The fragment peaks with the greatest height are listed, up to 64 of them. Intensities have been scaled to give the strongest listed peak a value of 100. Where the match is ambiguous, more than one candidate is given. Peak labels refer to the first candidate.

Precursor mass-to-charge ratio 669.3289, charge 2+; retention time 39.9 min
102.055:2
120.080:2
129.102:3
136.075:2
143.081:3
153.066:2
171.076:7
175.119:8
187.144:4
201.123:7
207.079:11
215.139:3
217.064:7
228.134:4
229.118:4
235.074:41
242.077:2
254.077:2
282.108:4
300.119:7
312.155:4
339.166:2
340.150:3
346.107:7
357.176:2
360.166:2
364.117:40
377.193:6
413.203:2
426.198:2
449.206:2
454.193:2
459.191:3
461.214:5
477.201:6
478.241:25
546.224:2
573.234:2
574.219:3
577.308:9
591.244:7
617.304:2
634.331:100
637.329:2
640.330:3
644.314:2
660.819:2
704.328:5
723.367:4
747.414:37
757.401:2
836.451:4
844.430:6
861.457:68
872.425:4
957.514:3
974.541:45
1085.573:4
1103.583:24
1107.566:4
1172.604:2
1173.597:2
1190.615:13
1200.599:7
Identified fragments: y1 +R 175.119; y2 +W[Oxidation] 377.193; y3 +T 478.241; y4 +V 577.308; y5 +G 634.331; y6 +I 747.414; y7 +N 861.457; y8 +L 974.541; y9 +E 1103.583; y10 +S 1190.615; b2 +M[Oxidation]S 235.074; b3 +E 364.117; b4 +L 477.201; b5 +N 591.244; b6 +I 704.328; y2-NH3 360.166; y3-NH3 461.214; y5-NH3 617.304; y7-NH3 844.430; y8-NH3 957.514; y9-H2O 1085.573; y10-H2O 1172.604; y10-NH3 1173.597; b2-CH4SO 171.076; b2-H2O 217.064; b3-CH4SO 300.119; b3-H2O 346.107; b4-CH4SO 413.203; b4-H2O 459.191; b5-H2O 573.234; b5-NH3 574.219; b6-CH4SO 640.330; a2 207.079; a4 449.206; precursor-CH4SO++ 637.329; precursor-NH3++ 660.819; VT internal 201.123; LN internal 228.134; ELN-H2O internal 339.166; ELN internal 357.176; immonium E 102.055
Proposed sequence: M[Oxidation]SELNIGVTW[Oxidation]R (0.90)
Modified residues: oxidation on M1 and oxidation on W10
Error: -1.0 ppm
Intensity explained: 88%
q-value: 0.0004
Order not shown by the fragments: none

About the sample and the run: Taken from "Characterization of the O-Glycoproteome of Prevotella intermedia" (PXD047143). organism=Prevotella intermedia ATCC 25611 = DSM 20706. Sample conditions: strain: ATCC 25611. Protein digestion was performed with trypsin. The instrument used was Orbitrap Fusion Lumos.